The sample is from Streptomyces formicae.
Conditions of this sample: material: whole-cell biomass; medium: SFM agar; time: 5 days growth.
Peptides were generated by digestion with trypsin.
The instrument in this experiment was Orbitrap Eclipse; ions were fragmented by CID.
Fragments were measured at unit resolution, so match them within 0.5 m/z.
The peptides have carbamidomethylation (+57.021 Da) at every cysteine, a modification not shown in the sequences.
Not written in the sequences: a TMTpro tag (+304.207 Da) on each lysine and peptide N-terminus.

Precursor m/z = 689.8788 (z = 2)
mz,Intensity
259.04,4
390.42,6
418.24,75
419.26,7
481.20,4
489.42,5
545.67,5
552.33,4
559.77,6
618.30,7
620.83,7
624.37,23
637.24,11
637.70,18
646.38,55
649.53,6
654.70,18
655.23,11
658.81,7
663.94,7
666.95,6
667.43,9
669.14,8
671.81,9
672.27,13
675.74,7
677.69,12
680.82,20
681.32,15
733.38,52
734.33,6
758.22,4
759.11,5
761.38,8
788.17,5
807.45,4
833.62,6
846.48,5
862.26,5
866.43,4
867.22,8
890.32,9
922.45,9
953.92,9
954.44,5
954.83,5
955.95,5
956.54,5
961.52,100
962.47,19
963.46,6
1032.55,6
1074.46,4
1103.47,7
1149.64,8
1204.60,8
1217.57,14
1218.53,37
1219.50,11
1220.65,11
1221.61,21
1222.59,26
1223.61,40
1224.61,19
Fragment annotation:
418.24 → y4
646.38 → y6
761.38 → y7
890.32 → y8
481.20 → y9++
489.42 → b2
618.30 → b3
733.38 → b4
846.48 → b5
1032.55 → b7
1103.47 → b8
1204.60 → b9
259.04 → y2-NH3
390.42 → a1
961.52 → y9 or b6
680.82 → prec-H2O++
419.26 → y4 isotope
734.33 → b4 isotope
Sequence: LAEDLDAATR, 0.99
Modifications: only the fixed ones
Mass error: +0.4 ppm
Matched intensity: 44%
Protein's organism: Streptomyces formicae
Neutral mass: 1377.743 Da
Stretches of unproven order: none